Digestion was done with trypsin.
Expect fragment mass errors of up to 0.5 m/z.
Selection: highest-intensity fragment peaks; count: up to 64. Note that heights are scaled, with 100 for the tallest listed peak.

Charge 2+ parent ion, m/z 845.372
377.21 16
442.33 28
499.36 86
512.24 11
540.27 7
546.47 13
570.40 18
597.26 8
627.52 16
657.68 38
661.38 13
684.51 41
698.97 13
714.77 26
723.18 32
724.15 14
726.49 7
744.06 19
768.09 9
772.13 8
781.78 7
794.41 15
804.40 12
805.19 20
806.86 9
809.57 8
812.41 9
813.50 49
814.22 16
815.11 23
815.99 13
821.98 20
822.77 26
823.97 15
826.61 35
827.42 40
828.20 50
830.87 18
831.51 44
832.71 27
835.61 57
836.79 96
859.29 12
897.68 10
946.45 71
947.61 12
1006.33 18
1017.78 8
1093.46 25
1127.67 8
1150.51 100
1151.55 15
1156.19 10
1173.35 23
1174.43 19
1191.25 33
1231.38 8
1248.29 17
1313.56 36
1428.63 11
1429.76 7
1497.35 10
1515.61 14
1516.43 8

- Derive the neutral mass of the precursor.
  Subtract 1.00728 from the m/z and multiply the result by 2: 1688.729 Da.

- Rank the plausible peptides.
  FNDYGFDM[Oxidation]GGAGPAVR 0.99

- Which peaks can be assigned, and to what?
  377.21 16 b3
442.33 28 y4
499.36 86 y5
512.24 11 a4
540.27 7 b4
546.47 13 n/a
570.40 18 y6
597.26 8 b5
627.52 16 y7
657.68 38 y13++
661.38 13 n/a
684.51 41 y8
698.97 13 n/a
714.77 26 y14++
723.18 32 n/a
724.15 14 n/a
726.49 7 b6-H2O
744.06 19 b6
768.09 9 n/a
772.13 8 y15++
781.78 7 n/a
794.41 15 n/a
804.40 12 n/a
805.19 20 n/a
806.86 9 n/a
809.57 8 n/a
812.41 9 n/a
813.50 49 n/a
814.22 16 n/a
815.11 23 n/a
815.99 13 n/a
821.98 20 n/a
822.77 26 n/a
823.97 15 n/a
826.61 35 n/a
827.42 40 n/a
828.20 50 n/a
830.87 18 n/a
831.51 44 y9
832.71 27 n/a
835.61 57 n/a
836.79 96 precursor-H2O++
859.29 12 b7
897.68 10 n/a
946.45 71 y10
947.61 12 y10 isotope
1006.33 18 b8
1017.78 8 n/a
1093.46 25 y11
1127.67 8 n/a
1150.51 100 y12
1151.55 15 y12 isotope
1156.19 10 n/a
1173.35 23 b11-H2O
1174.43 19 n/a
1191.25 33 b11
1231.38 8 b12-NH3
1248.29 17 b12
1313.56 36 y13
1428.63 11 y14
1429.76 7 y14 isotope
1497.35 10 n/a
1515.61 14 b15
1516.43 8 b15 isotope

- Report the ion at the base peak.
  The peak at m/z 1150.51 is y12: the last 12 residues (GFDMGGAGPAVR), charge 1+.

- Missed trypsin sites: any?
  Zero.

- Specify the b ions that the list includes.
  b3, b4, b5, b6, b7, b8, b11, b12 and b15.

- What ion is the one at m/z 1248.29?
  m/z 1248.29 = b12; the first 12 residues (FNDYGFDMGGAG), charge 1+.